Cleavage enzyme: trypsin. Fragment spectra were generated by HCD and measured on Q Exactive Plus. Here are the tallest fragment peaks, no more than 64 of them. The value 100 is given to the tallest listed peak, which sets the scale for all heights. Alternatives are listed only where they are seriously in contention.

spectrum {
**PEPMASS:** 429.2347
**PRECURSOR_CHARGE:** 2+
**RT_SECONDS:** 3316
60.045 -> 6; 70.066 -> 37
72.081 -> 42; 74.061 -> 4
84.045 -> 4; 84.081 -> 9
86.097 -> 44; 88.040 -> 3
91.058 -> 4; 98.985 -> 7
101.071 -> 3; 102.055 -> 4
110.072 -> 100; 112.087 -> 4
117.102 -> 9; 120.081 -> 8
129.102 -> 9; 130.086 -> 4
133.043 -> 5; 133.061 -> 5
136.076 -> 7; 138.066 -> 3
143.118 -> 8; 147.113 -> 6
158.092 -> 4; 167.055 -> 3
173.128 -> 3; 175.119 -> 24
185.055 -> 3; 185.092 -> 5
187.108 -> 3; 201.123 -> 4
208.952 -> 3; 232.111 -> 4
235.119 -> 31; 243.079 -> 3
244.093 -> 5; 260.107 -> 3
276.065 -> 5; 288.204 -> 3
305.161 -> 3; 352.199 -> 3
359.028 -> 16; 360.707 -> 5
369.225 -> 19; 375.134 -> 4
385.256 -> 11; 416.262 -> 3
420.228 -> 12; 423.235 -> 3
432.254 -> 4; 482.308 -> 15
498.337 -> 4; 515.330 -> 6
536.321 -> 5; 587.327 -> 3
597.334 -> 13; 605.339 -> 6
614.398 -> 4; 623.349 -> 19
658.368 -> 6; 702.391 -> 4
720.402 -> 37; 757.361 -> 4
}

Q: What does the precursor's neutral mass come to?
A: It is 856.455 Da, since (m/z − 1.00728) × 2 gives that value.

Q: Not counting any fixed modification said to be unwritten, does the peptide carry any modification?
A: No, nothing to report.

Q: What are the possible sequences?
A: HPSLTFR
Confidence in the match: firm
Close rivals: none found

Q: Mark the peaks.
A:
- imm(H), 110.07
- imm(L/I), 86.10
- imm(P), 70.07
- y6, 720.40
- b2, 235.12
- y1, 175.12
- y5, 623.35
- p-H2O(2+), 420.23
- imm(F), 120.08
- y5-H2O, 605.34
- imm(S), 60.05
- y4, 536.32
- internal PS, 185.09
- y6(2+), 360.71
- y6-H2O, 702.39
- internal SL, 201.12
- imm(R-NH3), 112.09
- imm(T), 74.06
- y1-NH3, 158.09
- y2-NH3, 305.16
- y3, 423.24
- internal SL-CO, 173.13

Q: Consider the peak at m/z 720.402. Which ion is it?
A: At m/z 720.402 the ion is y6, which denotes the last 6 residues (PSLTFR), charge 1+.

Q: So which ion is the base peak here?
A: The peak at m/z 110.072 is the ion imm(H), which here means the immonium ion of histidine.